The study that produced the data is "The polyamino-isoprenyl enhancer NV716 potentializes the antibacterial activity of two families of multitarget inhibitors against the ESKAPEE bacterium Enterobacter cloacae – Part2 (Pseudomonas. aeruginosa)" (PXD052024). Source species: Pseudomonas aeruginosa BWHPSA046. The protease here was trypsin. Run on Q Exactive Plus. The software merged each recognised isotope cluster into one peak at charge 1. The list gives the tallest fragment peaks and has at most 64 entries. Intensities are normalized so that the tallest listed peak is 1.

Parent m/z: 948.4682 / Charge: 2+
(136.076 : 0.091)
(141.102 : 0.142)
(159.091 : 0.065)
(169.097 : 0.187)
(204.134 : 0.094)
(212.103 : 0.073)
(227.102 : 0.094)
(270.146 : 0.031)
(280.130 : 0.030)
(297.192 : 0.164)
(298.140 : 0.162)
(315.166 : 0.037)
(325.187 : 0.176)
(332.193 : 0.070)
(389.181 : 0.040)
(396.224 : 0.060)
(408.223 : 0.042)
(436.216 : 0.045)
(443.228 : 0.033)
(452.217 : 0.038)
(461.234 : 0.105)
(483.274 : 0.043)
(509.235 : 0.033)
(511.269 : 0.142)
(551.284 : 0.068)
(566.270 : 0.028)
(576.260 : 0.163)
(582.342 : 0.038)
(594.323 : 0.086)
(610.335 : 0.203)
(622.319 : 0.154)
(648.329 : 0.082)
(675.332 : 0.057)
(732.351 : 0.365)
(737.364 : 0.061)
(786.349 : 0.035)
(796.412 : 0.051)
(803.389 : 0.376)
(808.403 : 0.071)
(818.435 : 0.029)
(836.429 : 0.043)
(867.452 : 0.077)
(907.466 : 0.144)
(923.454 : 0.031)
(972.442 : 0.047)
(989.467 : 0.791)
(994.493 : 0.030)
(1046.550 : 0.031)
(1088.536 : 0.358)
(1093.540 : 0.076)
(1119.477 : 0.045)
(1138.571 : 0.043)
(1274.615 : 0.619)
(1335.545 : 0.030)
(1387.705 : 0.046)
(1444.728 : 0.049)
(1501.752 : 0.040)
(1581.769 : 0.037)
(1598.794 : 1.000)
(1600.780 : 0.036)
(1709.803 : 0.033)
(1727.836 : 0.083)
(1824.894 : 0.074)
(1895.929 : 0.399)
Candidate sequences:
1. APEPGGIWVWAGVDEQGK	near certain
Modifications: none; Formula: C87H126N22O26; Mass error: +0.3 ppm; Explained intensity: 85%; Bonds covered: 16 of 17
Assigned peaks: 1598.794 [y(15)]; 989.467 [y(9)]; 1274.615 [y(11)]; 1895.929 [prec]; 803.389 [y(8)]; 732.351 [y(7)]; 1088.536 [y(10)]; 610.335 [internal PGGIWV]; 169.097 [b(2)]; 325.187 [internal PGGI]; 576.260 [y(5)]; 298.140 [b(3)]; 622.319 [b(7)]; 907.466 [b(9)]; 511.269 [internal PGGIW]; 141.102 [a(2)]; 461.234 [y(4)]; 227.102 [internal PE]; 204.134 [y(2)]; 594.323 [a(7)]; 1727.836 [y(16)]; 1093.540 [b(10)]; 1824.894 [y(17)]; 212.103 [internal PGG]; 808.403 [b(8)]; 332.193 [y(3)]; 551.284 [internal PEPGGI]; 159.091 [Imm-W]; 675.332 [y(6)]; 1444.728 [y(13)]; 972.442 [y(9)-NH3]; 1387.705 [y(12)]; 1501.752 [y(14)]; 452.217 [b(5)]; 315.166 [y(3)-NH3]; 1581.769 [y(15)-NH3]; 443.228 [y(4)-H2O]; 509.235 [b(6)]; 270.146 [a(3)]; 280.130 [b(3)-H2O]